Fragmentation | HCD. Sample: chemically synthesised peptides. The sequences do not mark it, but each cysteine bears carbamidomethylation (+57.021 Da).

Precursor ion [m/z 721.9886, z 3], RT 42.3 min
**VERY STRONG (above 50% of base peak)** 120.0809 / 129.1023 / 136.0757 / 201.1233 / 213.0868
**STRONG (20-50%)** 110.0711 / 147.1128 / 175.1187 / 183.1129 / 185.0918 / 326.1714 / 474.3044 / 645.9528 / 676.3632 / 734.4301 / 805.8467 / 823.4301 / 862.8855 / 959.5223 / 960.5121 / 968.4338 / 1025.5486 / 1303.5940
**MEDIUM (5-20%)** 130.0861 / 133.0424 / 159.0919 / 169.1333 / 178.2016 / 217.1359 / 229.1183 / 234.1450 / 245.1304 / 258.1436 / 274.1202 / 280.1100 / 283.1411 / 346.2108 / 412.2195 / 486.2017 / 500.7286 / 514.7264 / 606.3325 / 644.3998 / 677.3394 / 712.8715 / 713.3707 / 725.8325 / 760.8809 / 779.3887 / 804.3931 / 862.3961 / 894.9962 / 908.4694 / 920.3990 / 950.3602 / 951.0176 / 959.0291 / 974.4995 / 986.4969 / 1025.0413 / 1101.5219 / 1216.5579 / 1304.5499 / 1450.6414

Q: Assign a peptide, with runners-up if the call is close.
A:
#1 EVPDLCFSDDYFSDKGAAK (confident)

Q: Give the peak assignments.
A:
imm F: 120.0809
y1-H2O: 129.1023
y1-NH3: 130.0861
imm C(cam): 133.0424
imm Y: 136.0757
y1: 147.1128
internal PD-CO: 185.0918
a2: 201.1233
internal PD: 213.0868
b2: 229.1183
internal LC: 274.1202
b3: 326.1714
y4: 346.2108
y8^2+: 412.2195
y5: 474.3044
internal PDLC: 486.2017
y17^3+: 645.9528
y7: 676.3632
y13^2+: 725.8325
y14^2+: 805.8467
y8: 823.4301
y15^2+: 862.3961
y17^2+: 968.4338
y9: 986.4969
y10: 1101.5219
y11: 1216.5579
y12: 1303.5940
y13: 1450.6414